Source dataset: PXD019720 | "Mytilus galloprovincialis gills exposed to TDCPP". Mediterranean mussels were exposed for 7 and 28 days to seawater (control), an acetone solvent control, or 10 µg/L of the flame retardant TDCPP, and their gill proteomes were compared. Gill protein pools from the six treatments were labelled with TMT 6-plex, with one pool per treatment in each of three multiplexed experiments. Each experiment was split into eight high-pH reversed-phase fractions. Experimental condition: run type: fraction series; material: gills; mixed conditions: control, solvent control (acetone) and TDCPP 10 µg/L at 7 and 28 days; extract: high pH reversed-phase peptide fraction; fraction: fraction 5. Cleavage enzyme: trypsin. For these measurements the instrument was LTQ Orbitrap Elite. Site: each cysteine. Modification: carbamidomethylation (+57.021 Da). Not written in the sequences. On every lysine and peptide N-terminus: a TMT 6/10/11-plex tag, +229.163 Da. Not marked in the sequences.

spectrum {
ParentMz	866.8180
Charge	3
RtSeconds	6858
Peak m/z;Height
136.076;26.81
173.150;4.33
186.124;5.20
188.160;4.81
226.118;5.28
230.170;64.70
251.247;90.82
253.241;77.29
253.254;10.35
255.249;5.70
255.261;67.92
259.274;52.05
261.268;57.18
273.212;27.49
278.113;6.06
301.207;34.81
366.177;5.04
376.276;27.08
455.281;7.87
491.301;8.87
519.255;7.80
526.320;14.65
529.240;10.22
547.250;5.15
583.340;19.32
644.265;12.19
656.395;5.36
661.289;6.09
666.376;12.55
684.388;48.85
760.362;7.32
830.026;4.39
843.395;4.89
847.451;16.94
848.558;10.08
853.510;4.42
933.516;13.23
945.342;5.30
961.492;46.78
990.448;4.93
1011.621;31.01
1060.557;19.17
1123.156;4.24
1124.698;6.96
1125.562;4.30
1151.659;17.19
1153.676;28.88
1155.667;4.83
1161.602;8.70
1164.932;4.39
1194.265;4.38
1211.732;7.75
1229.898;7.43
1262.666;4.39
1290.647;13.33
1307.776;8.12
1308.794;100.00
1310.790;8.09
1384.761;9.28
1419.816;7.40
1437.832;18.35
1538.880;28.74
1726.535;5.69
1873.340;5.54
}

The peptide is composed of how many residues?
18 amino acid residues.

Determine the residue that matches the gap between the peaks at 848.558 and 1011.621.
Gap: 163.063 | Match: tyrosine (Y) | Residue mass: 163.063

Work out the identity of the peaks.
- y1, 376.276
- y2, 491.301
- y3, 848.558
- y4, 1011.621
- y5, 1124.698
- y6, 1211.732
- y7, 1308.794
- y8, 1437.832
- y9, 1538.880
- b1, 301.207
- b3, 455.281
- b4, 526.320
- b5, 583.340
- b6, 684.388
- b7, 847.451
- b8, 961.492
- b9, 1060.557
- b10, 1161.602
- b11, 1290.647
- y8-H2O, 1419.816
- b6-H2O, 666.376
- a1, 273.212
- a6, 656.395
- internal PGA, 226.118
- internal YN, 278.113
- internal PGAGTY, 547.250
- internal PSIYKD, 933.516
- Imm-Y, 136.076
- intact tag, 230.170

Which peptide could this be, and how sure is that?
APGAGTYNVTEPSIYKDK
ID confidence: almost certain

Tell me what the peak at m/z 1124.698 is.
m/z 1124.698 is due to y5, that is, the last 5 residues (IYKDK), charge 1+.

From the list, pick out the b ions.
b1, b3, b4, b5, b6, b7, b8, b9, b10 and b11.

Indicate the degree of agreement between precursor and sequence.
The calculated m/z equals 866.8176; accordingly, the error equals +0.5 ppm.

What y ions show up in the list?
y1, y2, y3, y4, y5, y6, y7, y8 and y9.